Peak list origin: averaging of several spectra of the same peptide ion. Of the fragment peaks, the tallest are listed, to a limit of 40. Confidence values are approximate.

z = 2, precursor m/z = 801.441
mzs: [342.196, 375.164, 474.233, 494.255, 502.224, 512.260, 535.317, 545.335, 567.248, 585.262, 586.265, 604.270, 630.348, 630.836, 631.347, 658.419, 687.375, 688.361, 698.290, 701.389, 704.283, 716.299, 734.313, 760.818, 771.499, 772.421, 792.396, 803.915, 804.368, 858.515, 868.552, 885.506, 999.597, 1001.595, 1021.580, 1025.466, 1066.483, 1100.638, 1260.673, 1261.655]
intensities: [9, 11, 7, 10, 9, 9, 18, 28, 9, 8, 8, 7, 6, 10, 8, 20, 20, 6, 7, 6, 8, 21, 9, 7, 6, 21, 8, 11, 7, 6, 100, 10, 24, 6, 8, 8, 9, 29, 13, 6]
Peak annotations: 342.196 [b3], 375.164 [int(LC[+57.0215]T)], 474.233 [a4], 502.224 [b4], 545.335 [y5], 585.262 [b5-H2O], 630.836 [y11^2], 631.347 [y11^2+i], 658.419 [y6], 687.375 [y12^2], 716.299 [b6-H2O], 734.313 [b6], 771.499 [y7], 868.552 [y8], 999.597 [y9], 1100.638 [y10], 1260.673 [y11]
Candidate: EVLC[+57.0215]TMPIIGTVLR [firm, 99%]
Molecular formula: C70H124N18O20S2 | Calculated mass: 1600.8681 Da

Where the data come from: The sample was sourced from Zea mays. Ion dissociation was performed by CID.